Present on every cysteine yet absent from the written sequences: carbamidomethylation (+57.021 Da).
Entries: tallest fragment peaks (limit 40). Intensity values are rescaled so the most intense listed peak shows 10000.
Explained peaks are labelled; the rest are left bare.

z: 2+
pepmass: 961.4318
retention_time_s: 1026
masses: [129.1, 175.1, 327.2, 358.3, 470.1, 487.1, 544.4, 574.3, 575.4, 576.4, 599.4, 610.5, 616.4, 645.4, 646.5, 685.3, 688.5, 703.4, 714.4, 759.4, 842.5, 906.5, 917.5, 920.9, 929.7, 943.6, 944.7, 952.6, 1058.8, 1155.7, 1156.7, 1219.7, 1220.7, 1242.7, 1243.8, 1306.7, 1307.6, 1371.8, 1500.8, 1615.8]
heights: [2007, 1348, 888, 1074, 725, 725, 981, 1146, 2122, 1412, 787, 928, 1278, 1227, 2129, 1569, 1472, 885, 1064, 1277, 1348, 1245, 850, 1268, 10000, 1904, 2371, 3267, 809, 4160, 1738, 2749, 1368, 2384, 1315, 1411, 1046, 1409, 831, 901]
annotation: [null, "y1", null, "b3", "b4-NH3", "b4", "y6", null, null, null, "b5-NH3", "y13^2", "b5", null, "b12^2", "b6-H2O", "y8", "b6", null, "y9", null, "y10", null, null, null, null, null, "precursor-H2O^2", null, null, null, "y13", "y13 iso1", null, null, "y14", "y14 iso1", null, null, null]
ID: KNDEESPSEM[+15.9949]AGSGGLAAR
Confidence: 0.99
PTMs: oxidation on M10
Precursor mass error: +0.4 ppm
Matched intensity: 39%
Bonds covered: 10 of 18
Residues whose order the peaks leave open: K1-D3, P7-E9, G14-A18

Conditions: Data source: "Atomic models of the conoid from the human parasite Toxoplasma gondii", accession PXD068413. In terms of species, the sample is from Toxoplasma gondii. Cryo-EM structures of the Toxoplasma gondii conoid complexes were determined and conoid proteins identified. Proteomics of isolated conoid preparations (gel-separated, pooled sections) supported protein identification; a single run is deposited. Proteolysis was carried out with trypsin. MS/MS acquired on Orbitrap Eclipse. MS2 resolution: low (0.5 m/z tolerance).